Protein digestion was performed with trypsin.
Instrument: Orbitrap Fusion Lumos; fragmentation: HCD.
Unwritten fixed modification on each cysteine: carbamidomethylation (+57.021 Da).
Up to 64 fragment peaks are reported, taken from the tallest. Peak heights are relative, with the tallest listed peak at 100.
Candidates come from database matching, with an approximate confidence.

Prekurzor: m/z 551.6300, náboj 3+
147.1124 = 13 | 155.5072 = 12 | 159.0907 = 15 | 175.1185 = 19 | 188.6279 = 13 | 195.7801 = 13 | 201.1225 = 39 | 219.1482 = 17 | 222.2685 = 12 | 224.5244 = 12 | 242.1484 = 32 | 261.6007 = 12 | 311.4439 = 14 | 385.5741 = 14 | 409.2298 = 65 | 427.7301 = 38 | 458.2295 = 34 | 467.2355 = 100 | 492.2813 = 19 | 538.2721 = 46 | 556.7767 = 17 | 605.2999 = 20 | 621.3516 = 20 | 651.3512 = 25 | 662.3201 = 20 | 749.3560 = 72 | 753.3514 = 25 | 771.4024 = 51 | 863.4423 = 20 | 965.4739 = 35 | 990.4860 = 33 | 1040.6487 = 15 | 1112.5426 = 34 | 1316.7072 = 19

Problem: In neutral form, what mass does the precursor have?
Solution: 1651.868 Da; that is (m/z − 1.00728) times 3.

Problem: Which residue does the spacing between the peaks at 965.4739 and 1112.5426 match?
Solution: The peaks are 147.0687 apart, matching phenylalanine (F) with residue mass 147.0684.

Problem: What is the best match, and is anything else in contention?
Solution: LQTVVFGGEALEPHR [almost certain]

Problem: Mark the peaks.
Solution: 175.1185 (y1+); 242.1484 (b2+); 409.2298 (y3+); 538.2721 (y4+); 556.7767 (y10++); 651.3512 (y5+); 965.4739 (y9+); 1112.5426 (y10+)

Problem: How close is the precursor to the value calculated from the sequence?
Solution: Error 0.0 ppm vs. calculated m/z 551.6300.

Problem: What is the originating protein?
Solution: Non-ribosomal peptide synthetase (mps1, Q3L892), residues 2215 to 2229; number of other genes with the same peptide: 1.

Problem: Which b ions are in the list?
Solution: b2.

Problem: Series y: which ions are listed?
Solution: y1, y3, y4, y5, y9 and y10.